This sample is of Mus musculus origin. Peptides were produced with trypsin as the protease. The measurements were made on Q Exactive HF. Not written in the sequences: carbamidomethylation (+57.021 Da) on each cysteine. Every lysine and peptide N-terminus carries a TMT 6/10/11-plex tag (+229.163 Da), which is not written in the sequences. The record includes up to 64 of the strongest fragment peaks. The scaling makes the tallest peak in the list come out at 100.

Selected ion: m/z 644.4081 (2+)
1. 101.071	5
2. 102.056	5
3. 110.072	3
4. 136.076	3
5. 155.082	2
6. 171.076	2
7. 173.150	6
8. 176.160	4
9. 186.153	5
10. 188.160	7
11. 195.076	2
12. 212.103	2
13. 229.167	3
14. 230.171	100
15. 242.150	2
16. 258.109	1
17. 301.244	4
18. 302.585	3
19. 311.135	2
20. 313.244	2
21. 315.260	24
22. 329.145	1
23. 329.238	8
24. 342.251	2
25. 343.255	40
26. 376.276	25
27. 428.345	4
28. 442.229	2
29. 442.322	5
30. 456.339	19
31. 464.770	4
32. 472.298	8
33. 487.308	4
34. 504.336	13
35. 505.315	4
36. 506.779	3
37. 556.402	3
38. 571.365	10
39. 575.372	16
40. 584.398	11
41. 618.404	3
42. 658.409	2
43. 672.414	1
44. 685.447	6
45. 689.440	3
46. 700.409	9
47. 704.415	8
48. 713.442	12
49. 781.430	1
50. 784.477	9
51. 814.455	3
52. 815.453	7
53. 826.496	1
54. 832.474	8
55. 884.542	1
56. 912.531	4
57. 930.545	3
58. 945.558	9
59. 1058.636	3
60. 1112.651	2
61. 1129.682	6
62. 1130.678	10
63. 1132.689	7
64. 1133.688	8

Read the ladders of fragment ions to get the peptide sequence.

A neutral mass of 1286.802 Da follows from the precursor at m/z 644.4081 with charge 2+.

The y ions, taken from the C-terminus, build up from water plus a proton (19.018):
y1 376.276: +357.258 = K(+229.16)
y2 504.336: +128.060 = Q
y3 575.372: +71.036 = A
y4 704.415: +129.043 = E
y5 832.474: +128.059 = Q
y6 945.558: +113.084 = L/I
Remainder from the last y ion to MH+: 342.25 = L/I with the terminal +229.16

b series, N-terminal end first, starting from the mass of a proton (1.007):
b1 343.255: +342.248 = L/I with the terminal +229.16
b2 456.339: +113.084 = L/I
b3 584.398: +128.059 = Q
b4 713.442: +129.044 = E
b5 784.477: +71.035 = A
b6 912.531: +128.054 = Q
Going from the last b ion to the whole peptide (MH+ minus water): 357.27 = K(+229.16)

The peptide matched here is LIQEAQK; its mass is calculated as 1286.796 Da. These steps cannot tell L from I.

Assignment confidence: 0.98
Identified fragments:
* 101.071 = imm. Q
* 102.056 = imm. E
* 230.171 = intact tag
* 242.150 = internal IQ
* 258.109 = internal QE
* 311.135 = internal QEA-H2O
* 315.260 = a1
* 329.145 = internal QEA
* 343.255 = b1
* 376.276 = y1
* 428.345 = a2
* 442.229 = internal IQEA
* 456.339 = b2
* 464.770 = y6-NH3^2
* 487.308 = y2-NH3
* 504.336 = y2
* 556.402 = a3
* 575.372 = y3
* 584.398 = b3
* 685.447 = a4
* 704.415 = y4
* 713.442 = b4
* 784.477 = b5
* 815.453 = y5-NH3
* 832.474 = y5
* 884.542 = a6
* 912.531 = b6
* 945.558 = y6